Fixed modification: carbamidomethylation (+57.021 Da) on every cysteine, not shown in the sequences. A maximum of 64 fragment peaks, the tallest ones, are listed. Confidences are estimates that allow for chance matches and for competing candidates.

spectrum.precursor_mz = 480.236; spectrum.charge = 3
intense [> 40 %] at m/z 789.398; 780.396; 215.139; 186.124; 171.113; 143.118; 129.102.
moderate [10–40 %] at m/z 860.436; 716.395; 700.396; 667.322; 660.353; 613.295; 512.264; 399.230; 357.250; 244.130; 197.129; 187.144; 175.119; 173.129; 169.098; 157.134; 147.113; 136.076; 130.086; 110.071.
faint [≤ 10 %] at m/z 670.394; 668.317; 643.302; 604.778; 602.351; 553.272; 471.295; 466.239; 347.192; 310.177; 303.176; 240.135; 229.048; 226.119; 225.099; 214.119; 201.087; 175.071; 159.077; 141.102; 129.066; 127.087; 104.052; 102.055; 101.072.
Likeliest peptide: NVSDDKLNSYQR
Est. probability: 99%
Modified residues: none | Molecular formula: C59H95N19O23 | Theoretical neutral mass: 1437.6848 Da | Matched intensity: 30% | Bonds covered: 8 of 11 | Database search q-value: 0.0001 | Protein: Zinc finger protein ztf-7 (ztf-7, Q20448) | Taxon: Caenorhabditis elegans | Order taken from the database: N1-V2, S3-D4, D5-K6
Interpreted peaks:
immonium Q: 101.07
immonium Y: 136.08
y1: 175.12
a2: 186.12
b2: 214.12
y2: 303.18
y3: 466.24
y8^2+: 512.26
y4: 553.27
y10-NH3^2+: 604.78
y10^2+: 613.30
y5: 667.32
y6: 780.40
Looks chimeric with: VAELEAAEK [z=2] - y1 147.11, b2 171.11, y3 347.19, y6 660.35, y7 789.40, y8 860.44

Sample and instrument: The sample analysed here came from Caenorhabditis elegans. Proteolysis was carried out with trypsin. MS2 spectra: HCD, acquired on Q Exactive HF.